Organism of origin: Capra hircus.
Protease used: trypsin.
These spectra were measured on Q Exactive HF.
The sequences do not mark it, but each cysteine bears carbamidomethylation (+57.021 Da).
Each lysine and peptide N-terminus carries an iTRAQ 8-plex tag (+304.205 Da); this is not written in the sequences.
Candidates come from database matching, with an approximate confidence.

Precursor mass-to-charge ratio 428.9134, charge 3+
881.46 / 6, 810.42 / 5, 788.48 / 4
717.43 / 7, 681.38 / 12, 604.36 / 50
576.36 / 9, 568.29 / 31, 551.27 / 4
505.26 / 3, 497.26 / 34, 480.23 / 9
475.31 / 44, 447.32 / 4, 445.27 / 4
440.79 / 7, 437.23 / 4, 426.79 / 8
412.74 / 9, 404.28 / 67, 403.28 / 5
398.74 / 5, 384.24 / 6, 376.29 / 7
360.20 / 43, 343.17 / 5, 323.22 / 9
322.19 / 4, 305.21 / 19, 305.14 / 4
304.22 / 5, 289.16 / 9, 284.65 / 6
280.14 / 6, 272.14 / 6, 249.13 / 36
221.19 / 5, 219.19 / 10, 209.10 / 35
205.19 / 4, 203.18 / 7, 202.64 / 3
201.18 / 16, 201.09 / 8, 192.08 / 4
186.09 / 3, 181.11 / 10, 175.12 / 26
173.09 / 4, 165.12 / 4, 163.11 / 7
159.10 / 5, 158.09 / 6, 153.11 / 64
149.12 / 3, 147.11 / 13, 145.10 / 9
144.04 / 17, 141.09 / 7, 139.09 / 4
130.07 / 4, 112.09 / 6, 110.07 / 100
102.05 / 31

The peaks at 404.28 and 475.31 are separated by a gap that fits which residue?
The residue mass of alanine (A) is 71.04, which matches the gap of 71.03.

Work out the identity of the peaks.
y1 175.12
y2 289.16
y3 360.20
y4 497.26
y4(2+) 249.13
y5 568.29
y5(2+) 284.65
y6 681.38
y7 810.42
y8 881.46
b1 404.28
b2 475.31
b3 604.36
b5 788.48
y1-NH3 158.09
y2-NH3 272.14
y3-NH3 343.17
y4-NH3 480.23
y5-NH3 551.27
a1 376.29
a2 447.32
a3 576.36
internal AE-CO 173.09
internal AH-CO 181.11
internal AN 186.09
internal AE 201.09
internal AH 209.10
internal AHA 280.14
internal LAH 322.19
immonium E 102.05
immonium H 110.07
immonium R-NH3 112.09

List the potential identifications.
VAELAHANR
Match probability: 0.99

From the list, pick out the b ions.
b1, b2, b3 and b5.

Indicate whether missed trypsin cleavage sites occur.
The peptide contains none.

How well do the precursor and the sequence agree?
Calculated m/z: 428.9157; error: -5.4 ppm.